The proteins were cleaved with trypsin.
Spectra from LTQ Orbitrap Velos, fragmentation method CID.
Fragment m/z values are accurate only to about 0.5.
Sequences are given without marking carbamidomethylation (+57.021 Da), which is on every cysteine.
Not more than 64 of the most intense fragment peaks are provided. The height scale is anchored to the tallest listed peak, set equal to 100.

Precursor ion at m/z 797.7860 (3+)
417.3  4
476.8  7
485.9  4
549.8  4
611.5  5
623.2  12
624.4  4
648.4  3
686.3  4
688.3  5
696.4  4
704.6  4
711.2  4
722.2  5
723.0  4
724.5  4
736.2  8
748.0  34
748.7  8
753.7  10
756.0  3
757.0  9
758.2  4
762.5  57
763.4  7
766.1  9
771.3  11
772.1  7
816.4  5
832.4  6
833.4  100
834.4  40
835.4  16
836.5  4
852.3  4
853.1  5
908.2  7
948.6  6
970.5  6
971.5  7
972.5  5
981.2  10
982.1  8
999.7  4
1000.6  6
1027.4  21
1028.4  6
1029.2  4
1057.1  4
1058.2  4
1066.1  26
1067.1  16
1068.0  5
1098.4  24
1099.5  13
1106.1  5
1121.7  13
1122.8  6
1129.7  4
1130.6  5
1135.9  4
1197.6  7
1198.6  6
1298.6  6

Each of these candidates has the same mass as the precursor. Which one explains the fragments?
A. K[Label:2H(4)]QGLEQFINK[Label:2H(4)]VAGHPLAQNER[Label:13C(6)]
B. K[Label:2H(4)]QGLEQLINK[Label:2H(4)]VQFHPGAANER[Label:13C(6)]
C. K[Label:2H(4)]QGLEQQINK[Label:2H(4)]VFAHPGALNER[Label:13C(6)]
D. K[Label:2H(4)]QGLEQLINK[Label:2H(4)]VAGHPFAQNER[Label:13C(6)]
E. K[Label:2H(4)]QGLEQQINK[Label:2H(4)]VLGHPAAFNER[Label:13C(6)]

A, which is K[Label:2H(4)]QGLEQFINK[Label:2H(4)]VAGHPLAQNER[Label:13C(6)]. b and y ions with a match: 20 for A, 10 for B, 11 for C, 9 for D and 8 for E.

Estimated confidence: very high, 99%
What each peak is: 549.8: y10^2+, 623.2: y5, 688.3: b6, 736.2: y6, 748.0: y20-H2O^3+ or y20-NH3^3+, 753.7: y20^3+, 771.3: b14-NH3^2+ or b14-H2O^2+, 833.4: y7, 834.4: y7 M+1, 948.6: b8, 970.5: y8, 981.2: y17^2+, 1027.4: y9, 1028.4: y9 M+1, 1066.1: y19^2+, 1098.4: y10, 1099.5: y10 M+1, 1106.1: b20^2+, 1197.6: y11, 1198.6: y11 M+1